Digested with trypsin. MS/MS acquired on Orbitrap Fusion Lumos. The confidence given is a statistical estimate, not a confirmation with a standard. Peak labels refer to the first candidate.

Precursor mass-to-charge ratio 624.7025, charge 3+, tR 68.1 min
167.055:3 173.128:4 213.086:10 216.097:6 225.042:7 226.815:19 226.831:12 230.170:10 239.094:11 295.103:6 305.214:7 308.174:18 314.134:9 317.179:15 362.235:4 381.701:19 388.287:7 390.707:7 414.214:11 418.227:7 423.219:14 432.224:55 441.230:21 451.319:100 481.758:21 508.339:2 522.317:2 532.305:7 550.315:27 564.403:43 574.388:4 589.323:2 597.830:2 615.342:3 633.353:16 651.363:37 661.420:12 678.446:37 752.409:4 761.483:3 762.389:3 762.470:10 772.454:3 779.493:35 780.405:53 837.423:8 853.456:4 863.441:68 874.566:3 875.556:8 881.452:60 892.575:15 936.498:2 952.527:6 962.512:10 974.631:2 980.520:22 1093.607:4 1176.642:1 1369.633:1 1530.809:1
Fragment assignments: 216.097 is internal-TN, 305.214 is intact tag, 362.235 is b1, 451.319 is y1, 522.317 is a3, 532.305 is b3-18, 550.315 is b3, 564.403 is y2, 633.353 is b4-18, 651.363 is b4, 661.420 is y3-17, 678.446 is y3, 752.409 is a5, 761.483 is y4-18, 762.389 is b5-18, 762.470 is y4-17, 779.493 is y4, 780.405 is b5, 853.456 is a6, 863.441 is b6-18, 874.566 is y5-18, 875.556 is y5-17, 881.452 is b6, 892.575 is y5, 952.527 is a7, 962.512 is b7-18, 980.520 is b7, 1093.607 is b8, 1176.642 is b9-18
Top hit: (+304.21)-GSTTETVLTNLK(+304.21) (0.99)
Molecular formula: C69[13C]14H144N16[15N]4O27
Monoisotopic mass: 1871.0861 Da
Share of listed intensity explained: 66%
Bonds covered: 10 of 11
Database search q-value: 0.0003
Precursor neutral mass: 1871.086 Da
Order not shown by the fragments: S2-T3